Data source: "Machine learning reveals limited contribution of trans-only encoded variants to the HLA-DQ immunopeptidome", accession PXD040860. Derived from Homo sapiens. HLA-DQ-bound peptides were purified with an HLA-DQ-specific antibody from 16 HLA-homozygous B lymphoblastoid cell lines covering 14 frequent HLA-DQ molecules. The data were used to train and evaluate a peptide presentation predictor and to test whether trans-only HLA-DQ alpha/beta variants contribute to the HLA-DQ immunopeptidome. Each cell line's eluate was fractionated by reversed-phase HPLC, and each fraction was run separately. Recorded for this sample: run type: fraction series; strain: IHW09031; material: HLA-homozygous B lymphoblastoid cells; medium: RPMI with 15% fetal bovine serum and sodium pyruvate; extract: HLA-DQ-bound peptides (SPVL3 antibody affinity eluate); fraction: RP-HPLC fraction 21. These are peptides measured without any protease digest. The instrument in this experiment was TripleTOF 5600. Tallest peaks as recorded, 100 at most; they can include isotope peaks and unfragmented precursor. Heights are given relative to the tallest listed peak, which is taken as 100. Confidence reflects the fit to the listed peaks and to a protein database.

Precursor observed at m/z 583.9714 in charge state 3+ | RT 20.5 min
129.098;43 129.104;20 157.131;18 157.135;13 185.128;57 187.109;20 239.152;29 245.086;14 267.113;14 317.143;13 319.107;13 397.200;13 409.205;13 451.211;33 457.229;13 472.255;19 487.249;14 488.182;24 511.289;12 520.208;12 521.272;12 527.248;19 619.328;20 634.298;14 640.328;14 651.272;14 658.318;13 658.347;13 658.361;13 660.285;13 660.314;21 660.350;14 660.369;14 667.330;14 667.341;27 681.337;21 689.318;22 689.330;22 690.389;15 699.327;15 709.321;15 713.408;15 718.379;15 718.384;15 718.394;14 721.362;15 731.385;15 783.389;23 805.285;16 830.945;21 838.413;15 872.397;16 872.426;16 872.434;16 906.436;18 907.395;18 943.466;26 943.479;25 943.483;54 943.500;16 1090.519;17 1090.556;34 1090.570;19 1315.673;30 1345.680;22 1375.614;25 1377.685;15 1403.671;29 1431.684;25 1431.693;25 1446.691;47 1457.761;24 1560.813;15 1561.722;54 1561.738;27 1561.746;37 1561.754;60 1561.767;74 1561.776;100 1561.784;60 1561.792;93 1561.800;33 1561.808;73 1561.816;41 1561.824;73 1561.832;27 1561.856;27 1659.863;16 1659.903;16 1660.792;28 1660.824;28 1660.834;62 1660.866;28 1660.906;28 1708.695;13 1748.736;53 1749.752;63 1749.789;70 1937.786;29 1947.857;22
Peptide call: IATDKEDVAFKDLDVA
Estimated probability: 0.99
PTMs: none; Chemical formula: C77H124N18O28; Monoisotopic mass: 1748.8832 Da; Precursor error: +5.2 ppm; Share of listed intensity explained: 20%; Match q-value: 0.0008; Protein match: Malate dehydrogenase, cytoplasmic (MDH1, P40925); Location: 69-84; Species: Homo sapiens; Measured neutral mass: 1748.892 Da
Identified fragments: a2 at 157.135 | b2 at 185.128 | b9^2 at 472.255 | b5-H2O at 511.289 | b6-H2O at 640.328 | b12-H2O^2 at 658.318 | b6 at 658.347 | y6 at 660.350 | b12^2 at 667.330 | y14^2 at 783.389 | b15^2 at 830.945 | b8 at 872.434 | b9 at 943.479 | b10 at 1090.556 | b12-H2O at 1315.673 | b13 at 1446.691 | b14 at 1561.776 | b15 at 1660.834